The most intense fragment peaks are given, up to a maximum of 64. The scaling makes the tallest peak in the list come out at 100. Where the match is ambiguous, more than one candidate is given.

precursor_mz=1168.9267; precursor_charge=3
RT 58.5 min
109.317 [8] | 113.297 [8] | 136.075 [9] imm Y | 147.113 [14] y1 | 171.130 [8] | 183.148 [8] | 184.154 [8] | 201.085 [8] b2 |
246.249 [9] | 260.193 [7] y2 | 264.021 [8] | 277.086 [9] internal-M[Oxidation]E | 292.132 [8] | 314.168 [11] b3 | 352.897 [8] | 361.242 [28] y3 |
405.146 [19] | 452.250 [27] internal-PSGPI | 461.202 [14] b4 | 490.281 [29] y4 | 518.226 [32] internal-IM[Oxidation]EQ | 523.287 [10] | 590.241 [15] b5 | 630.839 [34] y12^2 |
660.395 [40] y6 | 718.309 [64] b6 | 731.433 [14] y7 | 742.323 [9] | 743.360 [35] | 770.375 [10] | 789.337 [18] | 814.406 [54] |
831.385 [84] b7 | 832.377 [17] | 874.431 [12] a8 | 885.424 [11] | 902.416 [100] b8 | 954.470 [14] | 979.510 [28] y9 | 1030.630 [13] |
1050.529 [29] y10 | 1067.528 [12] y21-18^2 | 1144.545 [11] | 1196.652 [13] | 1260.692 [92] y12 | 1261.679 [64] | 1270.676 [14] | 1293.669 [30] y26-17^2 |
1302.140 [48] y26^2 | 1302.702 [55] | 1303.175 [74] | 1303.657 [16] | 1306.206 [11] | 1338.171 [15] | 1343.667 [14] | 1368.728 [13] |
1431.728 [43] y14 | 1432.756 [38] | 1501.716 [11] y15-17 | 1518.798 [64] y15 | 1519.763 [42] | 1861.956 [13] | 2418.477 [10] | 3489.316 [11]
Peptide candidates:
1. AEIM[Oxidation]EQIAPSGPIYQAGTLSGNPLAM[Oxidation]TAGLETLK [99%]
Modified residues: oxidation on M4 and oxidation on M26
Monoisotopic mass: 3503.7528 Da
Precursor error: +1.6 ppm
Explained intensity: 57%
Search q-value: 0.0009
From protein: Glutamate-1-semialdehyde 2,1-aminomutase (hemL, P30949)
Location: 283-316
Taxon: Bacillus subtilis
Measured neutral mass: 3503.758 Da

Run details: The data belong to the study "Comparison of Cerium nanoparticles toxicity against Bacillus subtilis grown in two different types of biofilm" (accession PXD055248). The sample was sourced from Bacillus subtilis. The study compares the proteome of Bacillus subtilis grown in two biofilm modes, pellicle biofilm and swarming, and the bacterial response to cerium oxide and SiO2 nanoparticles at high and low concentrations in each mode. Shotgun proteomics was used to find differences linked to growth mode, such as sporulation, and to nanoparticle exposure, such as iron homeostasis. Cell pellets lysed in urea/CTAB buffer, proteins embedded in photopolymerised polyacrylamide plugs, reduced, alkylated, in-gel trypsin digestion; nanoLC C18 (nanoACQUITY) coupled to Q Exactive Plus, positive mode, top-10 data-dependent HCD. Recorded for this sample: strain: NCIB3610. Digestion protease: trypsin.